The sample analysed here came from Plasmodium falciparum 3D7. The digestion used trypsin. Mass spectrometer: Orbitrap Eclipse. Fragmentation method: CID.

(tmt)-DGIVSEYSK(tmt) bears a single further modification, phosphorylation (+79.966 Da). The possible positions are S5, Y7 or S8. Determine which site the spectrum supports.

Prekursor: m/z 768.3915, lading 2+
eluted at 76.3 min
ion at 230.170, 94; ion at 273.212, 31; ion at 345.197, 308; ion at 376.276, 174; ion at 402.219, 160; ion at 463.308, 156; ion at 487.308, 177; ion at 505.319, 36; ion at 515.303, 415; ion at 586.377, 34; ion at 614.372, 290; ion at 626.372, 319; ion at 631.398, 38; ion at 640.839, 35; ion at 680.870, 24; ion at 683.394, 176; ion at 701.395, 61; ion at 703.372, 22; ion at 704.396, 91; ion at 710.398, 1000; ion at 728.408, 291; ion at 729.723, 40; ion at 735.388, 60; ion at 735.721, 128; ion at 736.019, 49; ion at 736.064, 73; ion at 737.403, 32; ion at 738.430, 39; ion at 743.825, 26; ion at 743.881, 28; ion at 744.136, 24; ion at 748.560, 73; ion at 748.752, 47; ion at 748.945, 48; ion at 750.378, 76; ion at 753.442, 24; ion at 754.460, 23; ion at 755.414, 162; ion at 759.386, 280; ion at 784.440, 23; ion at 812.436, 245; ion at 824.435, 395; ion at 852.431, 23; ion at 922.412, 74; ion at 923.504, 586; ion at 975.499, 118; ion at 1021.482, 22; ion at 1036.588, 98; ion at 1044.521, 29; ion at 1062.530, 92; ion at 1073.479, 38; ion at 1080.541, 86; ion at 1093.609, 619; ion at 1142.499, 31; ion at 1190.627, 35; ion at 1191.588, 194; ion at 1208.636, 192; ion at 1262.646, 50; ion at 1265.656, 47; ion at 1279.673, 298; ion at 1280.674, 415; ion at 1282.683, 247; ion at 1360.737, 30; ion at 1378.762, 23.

Judged by y3 at 626.372 and y4 at 755.414, the fit is to S5 and not to Y7. The modification must be on S5, not on S8, to fit y2 at 463.308, y3 at 626.372 and y4 at 755.414. It is on S5, making the peptide (tmt)-DGIVS(ph)EYSK(tmt).

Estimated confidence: 0.99
Labelled peaks:
1093.609 y8-H3PO4
923.504 y6-H3PO4
515.303 b3
824.435 y5-H3PO4
626.372 y3
345.197 b1
614.372 b4
759.386 parent-H2O++
812.436 b6-H3PO4
1191.588 y8
487.308 a3
683.394 b5-H3PO4
376.276 y1
755.414 y4
402.219 b2
463.308 y2
975.499 b7-H3PO4
1036.588 y7-H3PO4
230.170 tag ion
1062.530 b8-H3PO4
922.412 y5
1073.479 b7
586.377 a4
737.403 y4-H2O
1142.499 b8-H2O
1021.482 y6